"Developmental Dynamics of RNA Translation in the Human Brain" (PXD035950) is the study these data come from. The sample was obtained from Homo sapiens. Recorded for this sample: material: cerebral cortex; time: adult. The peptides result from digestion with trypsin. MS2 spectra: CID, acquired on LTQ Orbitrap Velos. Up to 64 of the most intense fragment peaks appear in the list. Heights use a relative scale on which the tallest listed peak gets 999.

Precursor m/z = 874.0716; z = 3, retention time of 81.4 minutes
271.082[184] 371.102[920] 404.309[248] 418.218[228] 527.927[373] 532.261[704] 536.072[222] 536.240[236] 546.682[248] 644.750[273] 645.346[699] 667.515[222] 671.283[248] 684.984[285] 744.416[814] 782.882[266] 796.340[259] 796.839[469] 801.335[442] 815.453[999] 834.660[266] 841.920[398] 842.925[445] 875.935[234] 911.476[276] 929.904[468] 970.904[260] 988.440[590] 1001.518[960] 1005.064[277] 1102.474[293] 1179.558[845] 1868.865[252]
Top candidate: DM[+15.9949]SGTM[+15.9949]GFNEFKELWAVLNGWR (fairly high)
Elemental formula: C117H170N30O35S2; Precursor mass error: +1.7 ppm; Backbone bonds with an ion: 7 of 21; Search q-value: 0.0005; Protein's organism: Homo sapiens; Measured neutral mass: 2619.193 Da; Order not shown by the fragments: D1-M2, S3-L14, G20-R22
Annotated peaks:
mz,ion
418.218,y3
532.261,y4
645.346,y5
744.416,y6
815.453,y7
1001.518,y8
1179.558,y20(2+)
988.440,b17(2+)
801.335,b14-H2O(2+)
929.904,b16-H2O(2+)